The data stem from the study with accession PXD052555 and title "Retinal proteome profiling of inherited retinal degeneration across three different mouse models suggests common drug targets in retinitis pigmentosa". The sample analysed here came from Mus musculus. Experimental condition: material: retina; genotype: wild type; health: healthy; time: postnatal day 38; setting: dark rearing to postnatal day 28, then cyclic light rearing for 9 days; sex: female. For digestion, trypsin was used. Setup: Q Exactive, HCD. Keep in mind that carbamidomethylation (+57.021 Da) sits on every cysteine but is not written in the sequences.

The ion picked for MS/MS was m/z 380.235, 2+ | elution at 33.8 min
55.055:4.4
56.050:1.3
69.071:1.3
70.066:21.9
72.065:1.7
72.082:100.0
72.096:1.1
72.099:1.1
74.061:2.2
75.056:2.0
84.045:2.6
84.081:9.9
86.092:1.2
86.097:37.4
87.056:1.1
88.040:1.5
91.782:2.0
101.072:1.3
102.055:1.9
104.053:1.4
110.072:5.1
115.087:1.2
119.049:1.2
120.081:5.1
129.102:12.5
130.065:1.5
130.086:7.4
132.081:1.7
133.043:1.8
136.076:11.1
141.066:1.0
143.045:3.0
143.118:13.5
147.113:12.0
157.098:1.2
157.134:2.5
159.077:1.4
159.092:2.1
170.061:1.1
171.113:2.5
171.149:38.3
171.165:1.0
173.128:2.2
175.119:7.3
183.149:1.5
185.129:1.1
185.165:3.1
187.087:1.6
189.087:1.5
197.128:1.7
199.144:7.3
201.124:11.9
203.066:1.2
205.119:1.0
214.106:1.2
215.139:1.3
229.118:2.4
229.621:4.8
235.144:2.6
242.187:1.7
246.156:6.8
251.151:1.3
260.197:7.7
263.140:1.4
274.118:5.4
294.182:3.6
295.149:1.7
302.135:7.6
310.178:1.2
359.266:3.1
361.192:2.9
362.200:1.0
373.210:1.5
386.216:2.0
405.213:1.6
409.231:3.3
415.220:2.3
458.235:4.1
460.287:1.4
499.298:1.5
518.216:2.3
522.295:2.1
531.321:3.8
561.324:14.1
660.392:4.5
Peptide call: VVSDVLK
Assignment confidence: probable, 95%
Monoisotopic mass: 758.4538 Da
Intensity explained: 57%
Bond coverage: 5 of 6
Neutral mass: 758.455 Da
Fragment assignments: 72.082 [Imm-V], 171.149 [a2], 86.097 [Imm-L/I], 561.324 [y5], 129.102 [y1-H2O], 147.113 [y1], 84.081 [Imm-K-NH3], 260.197 [y2], 302.135 [internal VSD], 130.086 [y1-NH3], 199.144 [b2], 660.392 [y6], 359.266 [y3], 415.220 [internal SDVL], 242.187 [y2-H2O], 88.040 [Imm-D], 203.066 [internal SD]